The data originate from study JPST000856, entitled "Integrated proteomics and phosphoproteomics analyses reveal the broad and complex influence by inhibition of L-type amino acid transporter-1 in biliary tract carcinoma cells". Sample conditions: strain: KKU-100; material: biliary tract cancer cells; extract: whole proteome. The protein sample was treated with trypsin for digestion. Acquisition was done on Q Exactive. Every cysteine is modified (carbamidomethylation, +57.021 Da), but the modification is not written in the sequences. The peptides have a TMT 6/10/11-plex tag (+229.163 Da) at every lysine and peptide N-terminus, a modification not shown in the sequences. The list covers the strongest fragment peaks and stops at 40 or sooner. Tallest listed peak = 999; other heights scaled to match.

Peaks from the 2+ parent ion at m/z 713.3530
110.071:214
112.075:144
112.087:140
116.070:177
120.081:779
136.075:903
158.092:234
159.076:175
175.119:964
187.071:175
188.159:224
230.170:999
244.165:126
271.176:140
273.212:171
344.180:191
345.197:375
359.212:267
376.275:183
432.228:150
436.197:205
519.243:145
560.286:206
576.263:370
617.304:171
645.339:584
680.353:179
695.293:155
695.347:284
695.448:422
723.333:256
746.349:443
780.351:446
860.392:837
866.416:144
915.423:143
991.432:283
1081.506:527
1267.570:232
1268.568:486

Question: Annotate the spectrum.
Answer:
112.087	immonium R-NH3
120.081	immonium F
158.092	y1-NH3
159.076	int(GE-CO)
175.119	y1
187.071	int(GE)
230.170	cleaved tag
271.176	y2-NH3
345.197	b1
432.228	b2
560.286	b3
617.304	b4
680.353	y5
746.349	b5
860.392	b6
866.416	y7
991.432	b7
1081.506	y9

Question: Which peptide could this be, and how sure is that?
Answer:
1. DSQGENMFLR	high
Likely co-fragmented peptide: ECGFGYGEDAQCVTCR (3+, m/z 713.30): y3 436.197, b2 519.243, b3 576.263, y5 695.293, b4 723.333, b5 780.351